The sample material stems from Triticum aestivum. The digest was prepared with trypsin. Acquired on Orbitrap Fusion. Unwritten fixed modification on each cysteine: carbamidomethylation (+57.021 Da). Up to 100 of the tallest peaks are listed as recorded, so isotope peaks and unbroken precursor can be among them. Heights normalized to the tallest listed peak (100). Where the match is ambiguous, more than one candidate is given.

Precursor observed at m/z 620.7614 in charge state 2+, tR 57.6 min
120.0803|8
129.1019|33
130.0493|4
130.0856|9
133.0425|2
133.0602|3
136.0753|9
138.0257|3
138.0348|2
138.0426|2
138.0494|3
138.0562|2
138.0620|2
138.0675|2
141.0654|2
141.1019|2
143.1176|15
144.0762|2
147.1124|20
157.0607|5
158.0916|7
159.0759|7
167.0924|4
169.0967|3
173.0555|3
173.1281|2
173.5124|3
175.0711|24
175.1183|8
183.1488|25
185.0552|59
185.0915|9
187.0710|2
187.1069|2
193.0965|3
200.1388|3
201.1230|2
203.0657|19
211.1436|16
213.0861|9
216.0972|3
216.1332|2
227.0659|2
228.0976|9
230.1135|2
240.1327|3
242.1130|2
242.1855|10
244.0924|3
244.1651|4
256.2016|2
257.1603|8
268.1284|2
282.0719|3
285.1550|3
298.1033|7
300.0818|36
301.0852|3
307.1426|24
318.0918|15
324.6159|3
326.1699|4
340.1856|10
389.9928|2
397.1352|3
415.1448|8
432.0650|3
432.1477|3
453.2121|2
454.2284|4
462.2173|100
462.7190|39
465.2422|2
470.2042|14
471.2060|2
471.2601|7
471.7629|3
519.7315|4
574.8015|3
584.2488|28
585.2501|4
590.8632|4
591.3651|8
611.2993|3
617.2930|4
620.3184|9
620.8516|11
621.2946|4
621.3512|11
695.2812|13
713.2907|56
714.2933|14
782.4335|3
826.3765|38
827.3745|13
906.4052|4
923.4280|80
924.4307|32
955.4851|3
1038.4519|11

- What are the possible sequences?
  {"DSDPLENYCK": "high"}

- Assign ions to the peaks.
  462.22 = y7 2+; 923.43 = y7; 185.06 = b2-H2O; 713.29 = y5; 462.72 = y7 2+ 13C; 826.38 = y6; 300.08 = b3-H2O; 129.10 = y1-H2O; 924.43 = y7 13C; 584.25 = y4; 183.15 = internal-PL-CO; 175.07 = a2; 307.14 = y2; 147.11 = y1; 203.07 = b2; 211.14 = internal-PL; 318.09 = b3; 714.29 = y5 13C; 470.20 = y3; 827.37 = y6 13C; 695.28 = y5-H2O; 1038.45 = y8; 340.19 = internal-PLE; 185.09 = internal-DP-CO; 136.08 = Imm-Y; 213.09 = internal-DP; 130.09 = y1-NH3; 415.14 = b4; 454.23 = internal-PLEN; 585.25 = y4 13C; 519.73 = y8 2+; 617.29 = internal-PLENY; 906.41 = y7-NH3; 326.17 = internal-DPL; 244.09 = internal-EN; 301.09 = b3-H2O 13C; 397.14 = b4-H2O; 216.10 = internal-EN-CO; 453.21 = y7-H2O 2+; 471.21 = y3 13C; 133.04 = Imm-C(cam)

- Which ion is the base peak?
  The peak at m/z 462.2173 belongs to y7 2+, i.e. the last 7 residues (PLENYCK), charge 2+.